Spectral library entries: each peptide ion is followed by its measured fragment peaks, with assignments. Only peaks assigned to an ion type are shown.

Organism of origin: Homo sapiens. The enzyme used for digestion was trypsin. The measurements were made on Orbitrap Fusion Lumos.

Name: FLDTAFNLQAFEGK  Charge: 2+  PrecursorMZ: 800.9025
BEGIN PEAKS
147.112,9.8 y1
186.123,11.7 y2-H2O
201.123,18.1 internal LD-CO
204.134,27.1 y2
217.082,12.4 internal DT
219.114,5.4 internal AF
229.118,5.4 internal LD
233.164,100.0 a2
242.149,5.4 internal LQ
261.159,28.3 b2
315.166,10.5 y3-H2O
333.178,10.7 y3
356.191,6.9 internal NLQ
375.204,4.9 internal FNL
376.187,19.2 b3
446.236,5.7 internal AFNL
459.225,5.2 b4-H2O
477.237,6.0 b4
480.245,26.3 y4
530.267,9.6 b5-H2O
548.278,6.7 b5
551.282,40.6 y5
662.319,19.0 y6-NH3
679.345,19.5 y6
792.422,25.8 y7
889.447,5.7 y8-NH3
906.468,33.8 y8
1053.537,49.9 y9
1124.573,21.2 y10
1225.617,20.9 y11
1322.622,8.1 y12-H2O
1340.650,47.0 y12
END PEAKS
Confidence: confident

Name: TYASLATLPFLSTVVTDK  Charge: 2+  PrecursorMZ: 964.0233
BEGIN PEAKS
217.133,23.5 internal PF-CO
237.123,29.2 a2
245.128,30.4 internal PF
265.118,20.8 b2
336.157,10.0 b3
363.185,8.5 y3
405.178,9.8 b4-H2O
462.253,12.4 y4
518.258,10.7 b5-H2O
561.330,6.4 y5
645.353,8.0 y6-NH3
662.367,9.9 y6
744.430,8.7 y14-NH3++
749.402,12.6 y7
1088.580,9.0 y10-H2O
1106.607,100.0 y10
1320.741,16.3 y12
1391.782,24.9 y13
END PEAKS
Confidence: confident

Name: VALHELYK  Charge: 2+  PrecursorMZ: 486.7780
BEGIN PEAKS
102.055,11.3 immonium E
110.071,82.8 immonium H
129.102,76.6 y1-H2O
130.086,54.0 y1-NH3
136.075,31.0 immonium Y
143.117,25.8 a2
147.112,100.0 y1
171.113,41.9 b2
345.183,31.6 y5++
380.191,18.8 internal LHE
401.723,20.6 y6++
437.243,37.8 y7++
550.298,14.3 b5
552.303,31.0 y4
663.385,18.3 b6
689.362,42.0 y5
802.444,43.7 y6
873.484,22.1 y7
END PEAKS
Confidence: confident

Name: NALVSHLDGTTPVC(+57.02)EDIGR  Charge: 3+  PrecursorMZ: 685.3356
BEGIN PEAKS
158.092,26.4 a2
169.133,33.2 internal PV-CO
175.118,10.6 y1
186.087,19.9 b2
197.128,11.9 internal PV
225.097,9.1 internal SH
232.140,9.1 y2
251.150,4.3 internal HL
271.176,3.7 a3
282.145,4.0 b3-NH3
299.171,27.4 b3
324.167,3.7 internal VSH
338.182,5.5 internal SHL
345.224,39.9 y3
357.157,4.4 internal PVC(+57.02)
375.167,6.8 y6++
405.108,9.5 internal C(+57.02)ED
437.251,7.2 internal LVSH
453.208,4.1 internal SHLD
460.251,17.0 y4
473.225,39.1 y8++
546.279,5.1 b11-H2O++
571.281,4.2 y5-H2O
589.292,22.0 y5
601.232,5.5 internal PVC(+57.02)ED
604.323,6.3 b6-H2O
622.331,7.4 b6
714.311,4.4 internal PVC(+57.02)EDI
732.295,5.0 y6-NH3
735.417,9.4 b7
749.325,100.0 y6
776.367,5.2 y14-H2O++
785.367,4.7 y14++
848.392,37.5 y7
878.431,5.8 y16++
907.458,13.5 b9
945.445,100.0 y8
990.499,20.3 b10-H2O
1008.506,9.2 b10
1046.495,8.0 y9
1081.563,3.2 a11
1091.547,14.4 b11-H2O
1109.560,9.1 b11
1204.560,4.2 y11
1205.566,4.5 y11 M+1
1319.581,6.2 y12
1432.686,4.1 y13
END PEAKS
Confidence: confident